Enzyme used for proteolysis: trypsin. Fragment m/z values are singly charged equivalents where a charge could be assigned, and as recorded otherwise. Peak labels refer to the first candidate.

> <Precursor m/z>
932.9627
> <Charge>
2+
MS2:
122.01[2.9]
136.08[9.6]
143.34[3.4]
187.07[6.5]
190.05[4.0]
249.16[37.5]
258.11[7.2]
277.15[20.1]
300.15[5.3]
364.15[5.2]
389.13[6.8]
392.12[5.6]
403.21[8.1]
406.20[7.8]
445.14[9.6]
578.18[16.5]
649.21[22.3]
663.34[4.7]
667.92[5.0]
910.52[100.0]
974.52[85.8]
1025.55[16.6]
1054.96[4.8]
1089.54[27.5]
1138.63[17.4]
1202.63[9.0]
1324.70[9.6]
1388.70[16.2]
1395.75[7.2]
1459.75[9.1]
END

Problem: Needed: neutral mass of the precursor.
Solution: A neutral mass of 1863.911 Da follows from (m/z − 1.00728) × 2.

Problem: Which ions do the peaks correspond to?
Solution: 403.21 y_3, 663.34 y_5, 974.52 y_8, 1089.54 y_9, 1202.63 y_10, 1388.70 y_12, 1459.75 y_13, 277.15 b_2, 406.20 b_3, 910.52 y_8-CH4SO, 1025.55 y_9-CH4SO, 1138.63 y_10-CH4SO, 1324.70 y_12-CH4SO, 249.16 a_2, 187.07 internal-GE, 300.15 internal-GEL, 364.15 internal-YEA, 136.08 imm(Y)

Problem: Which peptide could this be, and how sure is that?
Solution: LYEAGELDPLTM[Oxidation]LPMR, very likely

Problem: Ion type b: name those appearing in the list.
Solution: b2 and b3.

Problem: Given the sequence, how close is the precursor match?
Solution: Against the calculated m/z of 932.9628, the error is -0.1 ppm.